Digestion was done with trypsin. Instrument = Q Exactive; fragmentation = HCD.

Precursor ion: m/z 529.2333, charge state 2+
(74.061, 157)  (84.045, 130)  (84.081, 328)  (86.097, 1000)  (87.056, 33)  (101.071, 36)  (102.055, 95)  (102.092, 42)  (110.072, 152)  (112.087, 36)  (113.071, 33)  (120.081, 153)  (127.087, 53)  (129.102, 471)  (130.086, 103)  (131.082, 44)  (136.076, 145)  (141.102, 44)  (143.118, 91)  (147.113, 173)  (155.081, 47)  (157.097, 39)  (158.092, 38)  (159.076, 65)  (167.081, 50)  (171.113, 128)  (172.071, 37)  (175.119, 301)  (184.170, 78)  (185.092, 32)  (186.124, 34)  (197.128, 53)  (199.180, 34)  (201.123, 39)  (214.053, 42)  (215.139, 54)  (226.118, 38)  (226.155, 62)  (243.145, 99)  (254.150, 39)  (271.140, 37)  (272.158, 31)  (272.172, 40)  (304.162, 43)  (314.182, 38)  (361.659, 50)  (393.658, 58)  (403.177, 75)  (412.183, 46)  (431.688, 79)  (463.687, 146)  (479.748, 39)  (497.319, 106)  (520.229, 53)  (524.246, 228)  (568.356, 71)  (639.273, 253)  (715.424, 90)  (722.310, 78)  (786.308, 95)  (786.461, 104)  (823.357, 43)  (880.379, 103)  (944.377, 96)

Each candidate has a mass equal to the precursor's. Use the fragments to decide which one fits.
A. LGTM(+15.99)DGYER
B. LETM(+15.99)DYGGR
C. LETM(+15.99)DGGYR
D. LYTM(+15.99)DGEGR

Option A.

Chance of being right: 0.99
Assignments: imm. T (74.061); imm. E-H2O (84.045); imm. L/I (86.097); imm. E (102.055); imm. R-NH3 (112.087); int. GT-CO (131.082); imm. Y (136.076); a2 (143.118); y1-NH3 (158.092); int. GT (159.076); b2 (171.113); y1 (175.119); b3-H2O (254.150); b3 (272.158); y2 (304.162); y6-CH4SO++ (361.659); y6++ (393.658); y8-H2O++ (463.687); p-H2O++ (520.229); y4 (524.246); y5 (639.273); y6-CH4SO (722.310); y6 (786.308); y7-CH4SO (823.357); y8-CH4SO (880.379); y8 (944.377)